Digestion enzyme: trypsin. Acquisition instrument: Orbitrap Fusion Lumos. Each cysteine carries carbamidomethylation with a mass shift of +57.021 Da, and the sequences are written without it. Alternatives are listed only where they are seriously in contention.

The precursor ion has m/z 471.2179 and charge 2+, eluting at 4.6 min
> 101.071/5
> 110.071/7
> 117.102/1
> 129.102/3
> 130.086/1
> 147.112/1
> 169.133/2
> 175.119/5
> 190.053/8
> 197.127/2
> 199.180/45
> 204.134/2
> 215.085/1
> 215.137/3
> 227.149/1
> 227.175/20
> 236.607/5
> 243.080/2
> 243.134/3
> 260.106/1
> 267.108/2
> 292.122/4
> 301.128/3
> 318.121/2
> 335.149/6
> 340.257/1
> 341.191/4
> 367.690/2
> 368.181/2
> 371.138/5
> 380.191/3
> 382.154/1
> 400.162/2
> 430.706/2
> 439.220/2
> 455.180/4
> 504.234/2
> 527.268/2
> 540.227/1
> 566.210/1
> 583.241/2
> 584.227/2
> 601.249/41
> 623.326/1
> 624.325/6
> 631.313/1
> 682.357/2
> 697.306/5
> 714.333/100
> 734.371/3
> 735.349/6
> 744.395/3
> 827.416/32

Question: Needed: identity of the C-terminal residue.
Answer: Lysine, written K.

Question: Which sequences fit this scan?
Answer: (+42.01)-M(+15.99)QPWHGK (confidence 99%)

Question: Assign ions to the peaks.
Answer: 147.112 (y(1)); 204.134 (y(2)); 341.191 (y(3)); 527.268 (y(4)); 624.325 (y(5)); 190.053 (b(1)); 601.249 (b(4)); 129.102 (y(1)-18); 130.086 (y(1)-17); 735.349 (y(6)-17); 368.181 (y(6)-17^2+); 583.241 (b(4)-18); 584.227 (b(4)-17); 439.220 (precursor-64^2+); 101.071 (Imm-Q); 110.071 (Imm-H)

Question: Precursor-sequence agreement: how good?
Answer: A theoretical m/z of 471.2185 puts the error at -1.4 ppm.

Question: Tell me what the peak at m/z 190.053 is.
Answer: The annotation at m/z 190.053 is b(1), which stands for the first residue (M), charge 1+.

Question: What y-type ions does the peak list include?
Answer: y1, y2, y3, y4 and y5.

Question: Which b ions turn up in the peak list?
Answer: b1 and b4.